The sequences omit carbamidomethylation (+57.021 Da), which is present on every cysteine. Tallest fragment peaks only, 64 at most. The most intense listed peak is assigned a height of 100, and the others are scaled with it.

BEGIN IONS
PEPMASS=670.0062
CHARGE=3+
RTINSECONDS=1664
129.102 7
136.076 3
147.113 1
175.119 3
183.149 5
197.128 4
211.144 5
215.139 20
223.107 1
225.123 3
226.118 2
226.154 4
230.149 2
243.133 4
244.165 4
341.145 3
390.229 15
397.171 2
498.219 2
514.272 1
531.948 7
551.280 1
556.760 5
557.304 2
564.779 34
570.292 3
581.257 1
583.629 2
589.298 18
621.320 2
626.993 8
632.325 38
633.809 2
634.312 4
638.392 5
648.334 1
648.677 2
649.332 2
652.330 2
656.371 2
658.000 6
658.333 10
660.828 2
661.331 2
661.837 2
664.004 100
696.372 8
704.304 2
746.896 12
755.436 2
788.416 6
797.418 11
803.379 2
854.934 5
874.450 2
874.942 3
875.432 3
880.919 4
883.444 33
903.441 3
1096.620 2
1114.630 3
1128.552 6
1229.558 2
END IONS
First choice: EIGDTTKPGNTDFSTRIR (0.90)
PTMs: none | Intensity explained: 64% | Cleavages seen: 9 of 17 | Measured neutral mass: 2006.997 Da | Order taken from the database: P8-D12, F13-I17
Ions assigned: y1 = 175.119, y6++ = 390.229, y11++ = 632.325, y12++ = 696.372, y13++ = 746.896, y14++ = 797.418, y15++ = 854.934, y15+++ = 570.292, y16++ = 883.444, y16+++ = 589.298, y17+++ = 626.993, b2 = 243.133, b12 = 1229.558, y14-H2O++ = 788.416, b2-H2O = 225.123, b4-H2O = 397.171, b5-H2O = 498.219, a2 = 215.139, parent-H2O+++ = 664.004, int. KP = 226.154, int. TK = 230.149

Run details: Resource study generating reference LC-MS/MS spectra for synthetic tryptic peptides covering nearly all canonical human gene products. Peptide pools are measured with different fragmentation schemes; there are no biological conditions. Experimental condition: run type: standard. Which fragmentation method? HCD. No biological sample was used; the peptides were synthesised.